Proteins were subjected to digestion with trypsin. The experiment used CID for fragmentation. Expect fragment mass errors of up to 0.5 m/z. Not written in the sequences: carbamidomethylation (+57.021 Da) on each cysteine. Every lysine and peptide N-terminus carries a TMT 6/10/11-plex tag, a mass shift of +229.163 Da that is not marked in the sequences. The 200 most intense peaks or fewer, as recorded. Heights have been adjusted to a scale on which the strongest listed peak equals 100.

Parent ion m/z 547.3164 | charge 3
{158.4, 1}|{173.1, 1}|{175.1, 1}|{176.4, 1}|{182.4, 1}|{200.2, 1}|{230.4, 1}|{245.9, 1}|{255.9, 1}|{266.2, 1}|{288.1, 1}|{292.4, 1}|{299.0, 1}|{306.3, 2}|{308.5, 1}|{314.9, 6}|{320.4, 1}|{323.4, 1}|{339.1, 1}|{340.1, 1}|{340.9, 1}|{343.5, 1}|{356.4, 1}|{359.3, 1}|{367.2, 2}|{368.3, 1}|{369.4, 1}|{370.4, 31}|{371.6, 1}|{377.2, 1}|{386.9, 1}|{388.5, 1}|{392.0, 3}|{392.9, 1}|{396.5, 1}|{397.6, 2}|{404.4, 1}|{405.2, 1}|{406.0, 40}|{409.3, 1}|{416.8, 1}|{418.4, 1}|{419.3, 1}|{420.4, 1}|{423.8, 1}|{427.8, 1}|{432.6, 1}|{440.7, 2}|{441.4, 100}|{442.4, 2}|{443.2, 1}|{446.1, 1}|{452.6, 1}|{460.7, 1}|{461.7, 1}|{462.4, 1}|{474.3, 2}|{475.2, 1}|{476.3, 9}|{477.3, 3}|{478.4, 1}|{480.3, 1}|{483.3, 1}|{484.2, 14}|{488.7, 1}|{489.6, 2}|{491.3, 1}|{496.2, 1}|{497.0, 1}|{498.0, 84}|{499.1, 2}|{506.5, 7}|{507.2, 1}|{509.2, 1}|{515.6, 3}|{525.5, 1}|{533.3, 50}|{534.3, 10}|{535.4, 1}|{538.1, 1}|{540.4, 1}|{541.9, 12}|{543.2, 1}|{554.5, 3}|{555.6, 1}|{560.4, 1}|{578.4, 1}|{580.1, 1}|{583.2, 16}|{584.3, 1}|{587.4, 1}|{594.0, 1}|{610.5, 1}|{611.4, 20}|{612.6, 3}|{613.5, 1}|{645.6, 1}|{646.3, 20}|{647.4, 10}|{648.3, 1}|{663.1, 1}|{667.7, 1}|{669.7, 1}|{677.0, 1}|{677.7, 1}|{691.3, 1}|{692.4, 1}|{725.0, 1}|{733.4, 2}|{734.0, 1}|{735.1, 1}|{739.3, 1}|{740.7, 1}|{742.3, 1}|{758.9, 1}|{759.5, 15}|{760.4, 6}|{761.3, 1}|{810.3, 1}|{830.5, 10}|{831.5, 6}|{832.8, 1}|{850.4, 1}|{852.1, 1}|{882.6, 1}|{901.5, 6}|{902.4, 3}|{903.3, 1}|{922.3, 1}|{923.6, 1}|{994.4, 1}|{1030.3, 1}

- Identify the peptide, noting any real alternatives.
  LMHQAALLGGMIR (confidence 99%)

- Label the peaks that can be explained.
  476.3 y4, 533.3 y5, 646.3 y6, 759.5 y7, 830.5 y8, 901.5 y9, 515.6 y10++, 370.4 b4++, 406.0 b5++, 441.4 b6++, 498.0 b7++, 554.5 b8++, 506.5 y10-H2O++, 611.4 b3 or b10++, 477.3 y4 isotope, 534.3 y5 isotope, 647.4 y6 isotope, 760.4 y7 isotope, 831.5 y8 isotope, 902.4 y9 isotope

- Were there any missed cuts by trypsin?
  No missed sites.

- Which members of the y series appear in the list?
  y4, y5, y6, y7, y8, y9 and y10.

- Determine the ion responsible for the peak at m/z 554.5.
  The signal at m/z 554.5 corresponds to b8++, namely the first 8 residues (LMHQAALL), charge 2+.

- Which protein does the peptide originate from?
  Thioredoxin reductase 2, mitochondrial (Txnrd2, Q9JLT4, Mus musculus), residues 96 to 108.